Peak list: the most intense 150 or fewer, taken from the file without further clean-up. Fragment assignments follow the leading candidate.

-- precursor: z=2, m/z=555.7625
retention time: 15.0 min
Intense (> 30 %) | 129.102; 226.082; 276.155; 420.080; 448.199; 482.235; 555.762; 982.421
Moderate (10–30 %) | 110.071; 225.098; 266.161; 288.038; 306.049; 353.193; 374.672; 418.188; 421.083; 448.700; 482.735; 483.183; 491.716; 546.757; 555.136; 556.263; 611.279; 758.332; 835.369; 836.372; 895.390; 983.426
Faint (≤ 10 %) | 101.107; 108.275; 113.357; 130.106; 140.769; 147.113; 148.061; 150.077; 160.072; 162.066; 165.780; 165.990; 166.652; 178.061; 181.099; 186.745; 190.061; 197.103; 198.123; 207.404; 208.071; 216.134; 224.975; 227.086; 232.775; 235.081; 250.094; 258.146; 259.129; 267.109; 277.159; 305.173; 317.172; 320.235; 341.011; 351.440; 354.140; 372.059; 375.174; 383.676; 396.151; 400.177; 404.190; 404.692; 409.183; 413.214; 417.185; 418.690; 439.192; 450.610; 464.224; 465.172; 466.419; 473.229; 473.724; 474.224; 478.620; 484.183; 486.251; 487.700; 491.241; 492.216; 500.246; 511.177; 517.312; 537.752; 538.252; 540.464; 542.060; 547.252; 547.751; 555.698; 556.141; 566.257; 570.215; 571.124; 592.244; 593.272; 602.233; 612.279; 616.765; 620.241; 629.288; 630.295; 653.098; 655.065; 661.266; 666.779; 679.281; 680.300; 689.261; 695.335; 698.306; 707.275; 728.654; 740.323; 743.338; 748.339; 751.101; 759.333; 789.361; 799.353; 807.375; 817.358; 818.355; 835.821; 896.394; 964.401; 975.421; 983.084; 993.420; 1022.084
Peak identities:
148.061  y1 +E
276.155  y2 +K
413.214  y3 +H
500.246  y4 +S
629.288  y5 +E
758.332  y6 +E
895.390  y7 +H
448.199  y7++
982.421  y8 +S
491.716  y8++
216.134  b2 +KS
353.193  b3 +H
482.235  b4 +E
611.279  b5 +E
698.306  b6 +S
835.369  b7 +H
418.188  b7++
258.146  y2-H2O
259.129  y2-NH3
740.323  y6-H2O
439.192  y7-H2O++
198.123  b2-H2O
464.224  b4-H2O
593.272  b5-H2O
680.300  b6-H2O
817.358  b7-H2O
409.183  b7-H2O++
473.229  b8-H2O++
473.724  b8-NH3++
101.107  a1
807.375  a7
546.757  precursor-H2O++
555.762  precursor++
197.103  int SH-CO
225.098  int SH
266.161  int HK
267.109  int HE
354.140  int SHE
396.151  int HEE
483.183  int SHEE
110.071  imm H
277.159  y2 isotope
418.690  b7++ isotope
448.700  y7++ isotope
474.224  b8-NH3++ isotope
484.183  int SHEE isotope
492.216  y8++ isotope
556.263  precursor++ isotope
612.279  b5 isotope
630.295  y5 isotope
759.333  y6 isotope
818.355  b7-H2O isotope
836.372  b7 isotope
896.394  y7 isotope
983.426  y8 isotope
Possible sequences:
1) KSHEESHKE - very high, 99%
Modifications: none | Precursor mass error: +0.3 ppm | Explained intensity: 54% | From protein: Protein S100-A8 (S100A8, P05109) | Taxon: Homo sapiens | Observed mass: 1109.510 Da | Residues the ladder does not order: none

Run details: Sampled organism(s): Homo sapiens. Sample details: clinical group: histologically normal; time: adult; material: liver; extract: basic reversed-phase peptide fractionation; method: basic reversed-phase fractionation, LTQ Orbitrap Velos; fraction: 23. Fragmented by HCD.